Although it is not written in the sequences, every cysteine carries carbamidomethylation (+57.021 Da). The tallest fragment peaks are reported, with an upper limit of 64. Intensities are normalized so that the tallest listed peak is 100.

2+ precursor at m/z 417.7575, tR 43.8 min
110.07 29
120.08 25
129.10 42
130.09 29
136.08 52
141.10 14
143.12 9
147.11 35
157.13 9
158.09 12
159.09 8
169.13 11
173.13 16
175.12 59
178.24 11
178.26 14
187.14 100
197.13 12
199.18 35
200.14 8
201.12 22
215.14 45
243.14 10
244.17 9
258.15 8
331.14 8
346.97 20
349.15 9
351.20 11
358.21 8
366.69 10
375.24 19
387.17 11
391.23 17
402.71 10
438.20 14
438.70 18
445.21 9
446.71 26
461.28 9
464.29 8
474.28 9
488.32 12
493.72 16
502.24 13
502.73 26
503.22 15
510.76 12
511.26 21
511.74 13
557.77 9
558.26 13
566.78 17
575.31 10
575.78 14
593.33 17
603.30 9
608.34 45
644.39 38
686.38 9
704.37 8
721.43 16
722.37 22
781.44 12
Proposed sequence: IIFNSIK (confident, 99%)
Modified residues: none
Chemical formula: C40H67N9O10
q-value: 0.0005
Measured neutral mass: 833.500 Da
Explained peaks: 120.08: imm. F, 129.10: y1-H2O, 130.09: y1-NH3, 147.11: y1, 199.18: a2, 461.28: y4, 575.31: b5, 608.34: y5, 721.43: y6
Probably mixed in: LEELGFK (2+, m/z 418.23): 243.14: b2, 351.20: y3, 464.29: y4, 593.33: y5, 722.37: y6

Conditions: Sample organism: Moorella thermoacetica ATCC 39073. Experimental condition: strain: ATCC 39073. Protease used: trypsin. Instrument: Orbitrap Fusion Lumos; fragmentation: HCD.